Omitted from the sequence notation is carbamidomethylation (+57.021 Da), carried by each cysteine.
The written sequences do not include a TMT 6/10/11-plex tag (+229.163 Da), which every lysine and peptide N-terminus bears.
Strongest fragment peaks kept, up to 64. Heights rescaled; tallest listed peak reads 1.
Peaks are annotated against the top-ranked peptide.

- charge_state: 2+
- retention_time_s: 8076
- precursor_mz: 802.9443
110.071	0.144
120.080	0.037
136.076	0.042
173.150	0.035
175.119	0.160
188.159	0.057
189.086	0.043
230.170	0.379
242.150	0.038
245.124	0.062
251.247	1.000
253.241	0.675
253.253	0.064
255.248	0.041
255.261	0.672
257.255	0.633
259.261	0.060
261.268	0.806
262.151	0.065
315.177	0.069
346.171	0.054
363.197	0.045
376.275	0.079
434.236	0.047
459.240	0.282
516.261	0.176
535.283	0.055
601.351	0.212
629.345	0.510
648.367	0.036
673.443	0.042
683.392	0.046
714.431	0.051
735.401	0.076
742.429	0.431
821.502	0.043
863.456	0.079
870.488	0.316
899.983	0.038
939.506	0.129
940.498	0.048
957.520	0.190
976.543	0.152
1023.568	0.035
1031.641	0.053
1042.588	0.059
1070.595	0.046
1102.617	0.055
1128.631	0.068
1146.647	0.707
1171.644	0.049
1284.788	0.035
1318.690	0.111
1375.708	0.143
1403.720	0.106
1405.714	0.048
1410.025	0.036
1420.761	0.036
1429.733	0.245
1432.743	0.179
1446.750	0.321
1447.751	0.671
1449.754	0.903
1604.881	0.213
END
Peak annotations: [(175.119, "y1"), (262.151, "y2"), (363.197, "y3"), (434.236, "y4"), (535.283, "y5"), (648.367, "y6"), (735.401, "y7"), (863.456, "y8"), (976.543, "y9"), (1146.647, "y11"), (1318.690, "y13"), (459.240, "b3"), (516.261, "b4"), (629.345, "b5"), (742.429, "b6"), (870.488, "b7"), (957.520, "b8"), (1070.595, "b9"), (1171.644, "b10"), (245.124, "y2-NH3"), (346.171, "y3-NH3"), (1128.631, "y11-H2O"), (939.506, "b8-H2O"), (940.498, "b8-NH3"), (601.351, "a5"), (714.431, "a6"), (1604.881, "precursor"), (230.170, "cleaved tag")]
Proposed sequence: GGDGLLQSLTATSR
How sure: 99%
Other possibilities: none
Formula: C64[13C]4H118N19[15N]O24
Monoisotopic mass: 1603.8732 Da
Precursor error: +0.5 ppm
Matched intensity: 38%
Bonds covered: 12 of 13
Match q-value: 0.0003
Protein: Uncharacterized protein (MGAL_10B001404, A0A8B6CWY0)
Protein positions: 252-265
Order not fixed by the main ion series: G2-D3

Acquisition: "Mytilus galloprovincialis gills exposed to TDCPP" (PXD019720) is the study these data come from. The biological material was derived from Mytilus galloprovincialis. Sample details: run type: fraction series; material: gills; mixed conditions: control, solvent control (acetone) and TDCPP 10 µg/L at 7 and 28 days; extract: high pH reversed-phase peptide fraction; fraction: fraction 5. Peptides were produced with trypsin as the protease. Recorded on LTQ Orbitrap Elite.